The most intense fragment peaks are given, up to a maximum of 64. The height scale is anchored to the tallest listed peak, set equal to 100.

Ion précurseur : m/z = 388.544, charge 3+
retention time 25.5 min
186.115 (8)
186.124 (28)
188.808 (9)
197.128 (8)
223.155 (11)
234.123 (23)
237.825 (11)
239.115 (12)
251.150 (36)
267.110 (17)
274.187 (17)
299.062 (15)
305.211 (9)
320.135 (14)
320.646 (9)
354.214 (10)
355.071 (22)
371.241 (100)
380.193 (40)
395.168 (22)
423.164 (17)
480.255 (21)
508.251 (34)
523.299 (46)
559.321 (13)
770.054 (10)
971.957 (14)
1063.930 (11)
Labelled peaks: y(2) 274.19; y(3) 371.24; y(3)++ 186.12; y(5) 559.32; b(2) 251.15; b(3) 380.19; b(5) 508.25; y(3)-NH3 354.21; a(2) 223.16; a(5) 480.26; int(PV) 197.13; int(HE-CO) 239.12; int(HE) 267.11; int(HEAG) 395.17
Leading candidate: IHEAGPSTPVR (secure, 99%)
Modifications: none
Formula: C50H82N16O16
Explained intensity: 63%
Bond coverage: 6 of 10
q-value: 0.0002
Protein's organism: Chlorobaculum tepidum
Measured neutral mass: 1162.610 Da
Order not shown by the fragments: I1-H2, A4-G5, S7-T8, V10-R11

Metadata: The sample under study is from Chlorobaculum tepidum TLS. Digestion protease: trypsin. Fragmentation mode: HCD.